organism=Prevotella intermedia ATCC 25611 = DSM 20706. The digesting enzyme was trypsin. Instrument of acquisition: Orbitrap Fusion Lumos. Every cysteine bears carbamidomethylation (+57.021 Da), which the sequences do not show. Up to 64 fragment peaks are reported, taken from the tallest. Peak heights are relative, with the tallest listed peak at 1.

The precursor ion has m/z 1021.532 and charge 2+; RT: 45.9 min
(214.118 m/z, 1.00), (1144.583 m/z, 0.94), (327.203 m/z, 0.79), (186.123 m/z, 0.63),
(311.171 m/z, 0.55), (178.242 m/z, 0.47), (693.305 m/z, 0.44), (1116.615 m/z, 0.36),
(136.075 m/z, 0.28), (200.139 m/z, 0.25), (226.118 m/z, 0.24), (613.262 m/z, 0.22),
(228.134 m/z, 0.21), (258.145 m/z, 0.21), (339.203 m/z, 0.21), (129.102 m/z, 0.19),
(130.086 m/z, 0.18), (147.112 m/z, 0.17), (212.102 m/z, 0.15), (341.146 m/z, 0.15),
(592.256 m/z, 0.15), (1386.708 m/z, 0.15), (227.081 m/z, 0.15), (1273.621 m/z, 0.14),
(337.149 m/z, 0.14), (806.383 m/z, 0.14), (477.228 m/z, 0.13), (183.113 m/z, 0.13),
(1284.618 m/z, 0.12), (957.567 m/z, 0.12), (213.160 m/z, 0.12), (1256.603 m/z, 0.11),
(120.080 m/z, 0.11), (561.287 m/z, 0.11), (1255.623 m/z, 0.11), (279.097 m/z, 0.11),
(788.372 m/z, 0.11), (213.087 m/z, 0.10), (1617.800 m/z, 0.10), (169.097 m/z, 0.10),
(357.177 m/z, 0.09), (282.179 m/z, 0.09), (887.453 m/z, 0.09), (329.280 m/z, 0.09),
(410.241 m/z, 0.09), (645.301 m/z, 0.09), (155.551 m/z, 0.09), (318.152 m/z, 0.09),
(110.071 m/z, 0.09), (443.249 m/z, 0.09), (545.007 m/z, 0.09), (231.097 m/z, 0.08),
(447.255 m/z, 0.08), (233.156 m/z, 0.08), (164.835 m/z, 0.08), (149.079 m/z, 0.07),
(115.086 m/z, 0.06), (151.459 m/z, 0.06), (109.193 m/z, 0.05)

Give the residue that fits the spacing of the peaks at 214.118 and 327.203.
With a residue mass of 113.084, leucine or isoleucine (L/I) matches the gap of 113.085.

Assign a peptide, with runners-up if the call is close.
NVIVTEIEPQIITDDQSK
Confidence: 0.99

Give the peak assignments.
y1-H2O+ (129.10); y1-NH3+ (130.09); y1+ (147.11); a2+ (186.12); internal TE-H2O (213.09); internal VI (213.16); b2+ (214.12); internal PQ (226.12); internal TE (231.10); b3+ (327.20); internal PQI (339.20); internal IVTE (443.25); y4+ (477.23); y5+ (592.26); y6+ (693.31); y7-H2O+ (788.37); y7+ (806.38); y10+ (1144.58); y11-H2O+ (1255.62); y11-NH3+ (1256.60); y11+ (1273.62); y12+ (1386.71)

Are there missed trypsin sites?
Missed sites: 0.